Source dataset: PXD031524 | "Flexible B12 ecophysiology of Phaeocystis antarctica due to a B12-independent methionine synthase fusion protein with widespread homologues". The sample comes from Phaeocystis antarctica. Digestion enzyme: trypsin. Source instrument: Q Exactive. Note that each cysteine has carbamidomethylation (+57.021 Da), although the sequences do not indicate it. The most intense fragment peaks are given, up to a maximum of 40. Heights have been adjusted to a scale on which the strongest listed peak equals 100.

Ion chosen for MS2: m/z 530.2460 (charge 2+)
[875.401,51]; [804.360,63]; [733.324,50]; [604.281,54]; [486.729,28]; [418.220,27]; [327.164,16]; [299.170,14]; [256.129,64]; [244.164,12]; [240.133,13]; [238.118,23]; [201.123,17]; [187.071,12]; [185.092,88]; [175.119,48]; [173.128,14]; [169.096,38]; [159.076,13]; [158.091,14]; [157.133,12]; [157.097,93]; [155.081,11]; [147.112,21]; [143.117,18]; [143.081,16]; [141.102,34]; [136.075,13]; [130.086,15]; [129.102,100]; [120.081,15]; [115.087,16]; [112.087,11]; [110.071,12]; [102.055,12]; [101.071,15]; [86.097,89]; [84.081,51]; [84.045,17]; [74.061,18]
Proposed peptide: SPAAEGEGWR (confidence 99%)
Theoretical neutral mass: 1058.4781 Da
Mass error: -0.6 ppm
Bond coverage: 7 of 9
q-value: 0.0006
Protein: Zinc transporter (PANT1444_LOCUS8299, A0A7S0HIH8)
Precursor neutral mass: 1058.477 Da
Stretches of unproven order: G6-E7, G8-W9
Matched peaks: 84.05 -> imm E-H2O | 102.06 -> imm E | 112.09 -> imm R-NH3 | 115.09 -> internal-AA-CO | 141.10 -> internal-PA-CO | 143.08 -> internal-AA | 157.10 -> a2 | 158.09 -> y1-NH3 | 159.08 -> internal-EG-CO | 169.10 -> internal-PA | 175.12 -> y1 | 185.09 -> b2 | 187.07 -> internal-EG | 238.12 -> b3-H2O | 240.13 -> internal-PAA | 256.13 -> b3 | 299.17 -> a4 | 327.16 -> b4 | 418.22 -> y3 | 486.73 -> y9(2+) | 604.28 -> y5 | 733.32 -> y6 | 804.36 -> y7 | 875.40 -> y8